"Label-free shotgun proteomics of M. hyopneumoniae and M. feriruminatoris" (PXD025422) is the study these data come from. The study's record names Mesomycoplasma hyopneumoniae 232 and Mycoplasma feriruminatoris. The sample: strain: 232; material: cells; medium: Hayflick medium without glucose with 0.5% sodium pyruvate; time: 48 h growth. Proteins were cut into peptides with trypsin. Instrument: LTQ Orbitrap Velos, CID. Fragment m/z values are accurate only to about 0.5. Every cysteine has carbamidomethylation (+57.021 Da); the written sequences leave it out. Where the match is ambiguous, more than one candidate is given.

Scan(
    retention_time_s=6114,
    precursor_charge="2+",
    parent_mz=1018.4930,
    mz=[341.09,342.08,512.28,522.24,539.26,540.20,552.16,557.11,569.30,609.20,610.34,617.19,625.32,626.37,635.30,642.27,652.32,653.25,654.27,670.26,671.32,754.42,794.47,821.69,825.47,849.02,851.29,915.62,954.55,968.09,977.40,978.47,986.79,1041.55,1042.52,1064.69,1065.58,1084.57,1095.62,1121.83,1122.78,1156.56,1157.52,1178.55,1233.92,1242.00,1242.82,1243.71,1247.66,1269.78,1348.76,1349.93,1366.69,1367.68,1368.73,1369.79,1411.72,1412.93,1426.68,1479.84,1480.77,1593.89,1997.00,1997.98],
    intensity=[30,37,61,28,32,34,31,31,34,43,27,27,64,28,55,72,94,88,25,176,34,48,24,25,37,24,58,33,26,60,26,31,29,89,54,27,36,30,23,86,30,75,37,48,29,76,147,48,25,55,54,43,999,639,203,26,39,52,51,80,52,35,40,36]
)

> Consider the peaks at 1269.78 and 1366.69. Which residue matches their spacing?
With a residue mass of 97.05, proline (P) matches the gap of 96.91.

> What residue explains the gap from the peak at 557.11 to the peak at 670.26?
Gap: 113.15 | Match: leucine or isoleucine (L/I) | Residue mass: 113.08

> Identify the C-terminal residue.
Lysine (K)

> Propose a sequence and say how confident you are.
TPEDNLPLDSEAELFFAK
Confidence in the match: 99%

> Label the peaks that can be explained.
y4 at 512.28, b5-H2O at 539.26, b5-NH3 at 540.20, b5 at 557.11, y5 at 625.32, y5 isotope at 626.37, y11++ at 635.30, a6 at 642.27, b6-H2O at 652.32, b6 at 670.26, b6 isotope at 671.32, y6 at 754.42, y7 at 825.47, y8 at 954.55, y17++ at 968.09, b9-H2O at 977.40, b9-NH3 at 978.47, y9 at 1041.55, y9 isotope at 1042.52, b10-NH3 at 1065.58, y10 at 1156.56, y10 isotope at 1157.52, y11 at 1269.78, y12-H2O at 1348.76, y12-H2O isotope at 1349.93, y12 at 1366.69, y12 isotope at 1367.68, b13 at 1411.72, y13 at 1479.84, y13 isotope at 1480.77, y14 at 1593.89

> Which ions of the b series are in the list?
b5, b6 and b13.